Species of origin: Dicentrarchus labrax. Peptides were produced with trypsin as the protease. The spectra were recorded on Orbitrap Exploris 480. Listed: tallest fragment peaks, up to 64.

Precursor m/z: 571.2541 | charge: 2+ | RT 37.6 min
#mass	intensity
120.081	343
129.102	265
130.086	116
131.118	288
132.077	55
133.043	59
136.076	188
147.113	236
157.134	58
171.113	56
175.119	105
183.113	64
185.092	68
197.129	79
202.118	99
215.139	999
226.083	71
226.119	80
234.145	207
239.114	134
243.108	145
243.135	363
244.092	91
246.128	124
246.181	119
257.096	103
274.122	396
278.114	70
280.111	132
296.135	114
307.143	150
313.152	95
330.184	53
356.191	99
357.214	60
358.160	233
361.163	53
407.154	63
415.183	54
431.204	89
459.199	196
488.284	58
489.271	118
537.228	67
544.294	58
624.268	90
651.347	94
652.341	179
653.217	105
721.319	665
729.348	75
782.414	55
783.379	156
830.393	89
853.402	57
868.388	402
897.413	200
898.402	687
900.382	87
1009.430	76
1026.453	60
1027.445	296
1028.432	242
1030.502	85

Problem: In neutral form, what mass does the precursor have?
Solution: In daltons, 1140.494, from (m/z − 1.00728) × 2.

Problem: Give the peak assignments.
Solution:
ion	m/z
y1	147.113
y2	307.143
y5	624.268
y6	721.319
y6^2+	361.163
y7	868.388
b2	274.122
y1-H2O	129.102
y1-NH3	130.086
a2	246.128
int PSTE	415.183
immonium F	120.081
immonium C(cam)	133.043

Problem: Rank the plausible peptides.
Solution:
1) IC[Carbamidomethyl]FPSTEC[Carbamidomethyl]K - 0.99
Probable co-eluting peptide: LEDMYNQVK, charge 2, m/z 570.27; its peaks: b2 243.135, y2 246.181, b3 358.160, y4 488.284, y5 651.347, y7 897.413, y8 1026.453